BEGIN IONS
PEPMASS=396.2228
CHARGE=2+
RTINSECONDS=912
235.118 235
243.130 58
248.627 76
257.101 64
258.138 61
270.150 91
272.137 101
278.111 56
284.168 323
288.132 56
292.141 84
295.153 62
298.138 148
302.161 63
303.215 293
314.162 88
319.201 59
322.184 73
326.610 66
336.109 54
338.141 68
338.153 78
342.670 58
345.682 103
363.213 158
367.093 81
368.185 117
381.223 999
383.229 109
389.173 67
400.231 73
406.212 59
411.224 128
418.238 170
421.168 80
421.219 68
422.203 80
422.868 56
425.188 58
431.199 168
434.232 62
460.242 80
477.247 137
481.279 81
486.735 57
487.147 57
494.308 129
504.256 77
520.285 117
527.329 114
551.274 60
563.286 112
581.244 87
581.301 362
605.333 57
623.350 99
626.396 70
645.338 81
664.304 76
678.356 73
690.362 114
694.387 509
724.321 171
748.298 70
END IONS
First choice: PAELPHK
Match confidence: 99%
Mods: none
Chemical formula: C36H58N10O10
Monoisotopic mass: 790.4337 Da
Mass error: -3.4 ppm
Bonds covered: 6 of 6
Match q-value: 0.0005
Source protein: Glyceraldehyde 3-phosphate dehydrogenase (CCNA_03358, A0A0H3CEP3)
Organism: Caulobacter vibrioides
Measured neutral mass: 790.431 Da
Stretches of unproven order: none
Fragment ions: 381.223 = y3, 694.387 = y6, 284.168 = y2, 363.213 = y3-H2O, 298.138 = b3, 477.247 = int ELPH, 494.308 = y4, 411.224 = b4, 383.229 = a4, 623.350 = y5, 314.162 = b6-H2O++, 645.338 = b6, 605.333 = y5-H2O

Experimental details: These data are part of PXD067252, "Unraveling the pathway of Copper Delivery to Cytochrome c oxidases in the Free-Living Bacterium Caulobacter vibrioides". This sample is of Caulobacter vibrioides NA1000 origin. Sample details: strain: NA1000; material: whole cells. Digestion enzyme: trypsin. Mass spectrometer: timsTOF Pro.